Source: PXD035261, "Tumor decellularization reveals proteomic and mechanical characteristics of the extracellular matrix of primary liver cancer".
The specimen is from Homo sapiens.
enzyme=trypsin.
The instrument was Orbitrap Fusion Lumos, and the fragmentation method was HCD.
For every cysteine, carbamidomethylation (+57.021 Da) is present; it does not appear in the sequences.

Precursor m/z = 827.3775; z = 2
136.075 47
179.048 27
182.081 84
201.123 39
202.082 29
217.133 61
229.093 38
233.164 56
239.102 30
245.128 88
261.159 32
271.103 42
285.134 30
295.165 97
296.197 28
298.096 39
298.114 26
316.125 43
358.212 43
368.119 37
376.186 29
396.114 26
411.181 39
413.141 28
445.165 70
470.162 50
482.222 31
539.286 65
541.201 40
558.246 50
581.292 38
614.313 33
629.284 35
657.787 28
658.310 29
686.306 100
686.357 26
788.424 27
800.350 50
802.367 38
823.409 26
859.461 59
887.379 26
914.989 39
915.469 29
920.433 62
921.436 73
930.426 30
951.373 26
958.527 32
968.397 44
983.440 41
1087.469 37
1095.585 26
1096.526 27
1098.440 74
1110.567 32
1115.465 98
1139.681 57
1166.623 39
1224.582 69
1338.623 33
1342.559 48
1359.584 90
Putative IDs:
1. GGNSNGALCHFPFLY: high, 99%
Modifications: only the fixed ones
Elemental formula: C75H104N20O21S
Error: -0.1 ppm
Species: Homo sapiens
Observed mass: 1652.740 Da
Residues the ladder does not order: G1-N3, G6-A7, P12-F13
Assignments: 182.081 y(1) | 295.165 y(2) | 539.286 y(4) | 686.357 y(5) | 823.409 y(6) | 983.440 y(7) | 1096.526 y(8) | 1224.582 y(10) | 1338.623 y(11) | 229.093 b(3) | 316.125 b(4) | 968.397 b(10) | 1115.465 b(11) | 1359.584 b(13) | 298.114 b(4)-H2O | 413.141 b(5)-NH3 | 470.162 b(6)-NH3 | 541.201 b(7)-NH3 | 951.373 b(10)-NH3 | 1098.440 b(11)-NH3 | 1342.559 b(13)-NH3 | 1087.469 a(11) | 202.082 internal NS | 217.133 internal FP-CO | 233.164 internal FL-CO | 245.128 internal FP | 261.159 internal FL | 285.134 internal HF | 298.096 internal CH | 358.212 internal PFL | 411.181 internal LCH | 445.165 internal CHF | 558.246 internal LCHF | 136.075 Y immonium